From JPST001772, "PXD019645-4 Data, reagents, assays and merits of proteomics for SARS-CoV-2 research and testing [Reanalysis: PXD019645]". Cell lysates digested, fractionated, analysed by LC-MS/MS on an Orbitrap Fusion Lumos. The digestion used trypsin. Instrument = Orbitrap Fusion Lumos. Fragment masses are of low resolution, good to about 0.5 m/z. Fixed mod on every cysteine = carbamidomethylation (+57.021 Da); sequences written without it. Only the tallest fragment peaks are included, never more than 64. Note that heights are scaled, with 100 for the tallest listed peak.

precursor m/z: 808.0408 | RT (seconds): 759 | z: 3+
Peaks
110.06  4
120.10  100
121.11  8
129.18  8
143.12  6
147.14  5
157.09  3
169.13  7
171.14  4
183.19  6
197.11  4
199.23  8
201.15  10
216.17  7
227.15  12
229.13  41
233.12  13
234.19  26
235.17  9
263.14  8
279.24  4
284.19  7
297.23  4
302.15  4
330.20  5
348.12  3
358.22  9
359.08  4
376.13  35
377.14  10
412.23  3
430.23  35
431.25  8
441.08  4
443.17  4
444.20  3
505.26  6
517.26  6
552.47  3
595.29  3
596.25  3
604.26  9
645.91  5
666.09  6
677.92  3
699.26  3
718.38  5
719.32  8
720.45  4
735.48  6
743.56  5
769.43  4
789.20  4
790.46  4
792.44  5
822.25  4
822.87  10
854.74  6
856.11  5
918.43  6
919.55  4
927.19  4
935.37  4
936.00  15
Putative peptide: LDFLPEMM(ox)VDHCSLNSSPVSK
ID confidence: toss-up, 60%
Lower-ranked matches: LDFLPEM(ox)MVDHCSLNSSPVSK, long shot, 35%
Peak identities, taking the likeliest candidate: 110.06 Imm-H, 120.10 Imm-F, 147.14 y1, 201.15 a2, 229.13 b2, 234.19 y2, 348.12 a3, 358.22 b3-18 or b6(2+), 376.13 b3, 377.14 b3 M+1, 412.23 y4-18, 430.23 y4, 431.25 y4 M+1, 517.26 y5, 604.26 y6, 718.38 y7, 918.43 y9, 919.55 y9 M+1